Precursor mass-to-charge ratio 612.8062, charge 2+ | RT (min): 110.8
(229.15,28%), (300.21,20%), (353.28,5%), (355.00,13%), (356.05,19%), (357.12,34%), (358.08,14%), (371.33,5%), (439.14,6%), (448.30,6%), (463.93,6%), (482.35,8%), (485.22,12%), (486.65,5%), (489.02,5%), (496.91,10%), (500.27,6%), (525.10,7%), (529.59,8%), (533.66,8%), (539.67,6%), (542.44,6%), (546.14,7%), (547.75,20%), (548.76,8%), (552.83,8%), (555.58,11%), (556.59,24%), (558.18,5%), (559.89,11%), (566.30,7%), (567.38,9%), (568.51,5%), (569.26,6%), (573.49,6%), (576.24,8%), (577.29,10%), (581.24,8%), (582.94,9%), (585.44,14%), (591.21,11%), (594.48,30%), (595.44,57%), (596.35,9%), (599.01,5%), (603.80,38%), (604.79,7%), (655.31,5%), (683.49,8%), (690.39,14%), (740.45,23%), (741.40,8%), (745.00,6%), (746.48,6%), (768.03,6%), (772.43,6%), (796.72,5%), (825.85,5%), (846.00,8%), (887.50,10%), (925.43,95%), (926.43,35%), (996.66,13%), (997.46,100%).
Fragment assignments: y3 +YEK (439.14); y6 +GPF (740.45); y8 +GQ (925.43); b2 +LW (300.21); b3 +G (357.12); b4 +Q (485.22); y4-17 (569.26); p-18^2 (603.80); y6+i (741.40); y8+i (926.43)
Peptide call: LWGQGPFYEK
Conf.: 99%
Modifications: none
Molecular formula: C60H81N13O15
Bonds covered: 4 of 9
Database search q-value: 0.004
Peptide ends: one end was not made by the enzyme

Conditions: The sample: organism: Bacillus subtilis; strain: 168 trp+; material: cells; extract: Arg-C digest; method: LTQ Orbitrap Elite, CID. Fragmentation mode: CID. Fragment m/z values are accurate only to about 0.5.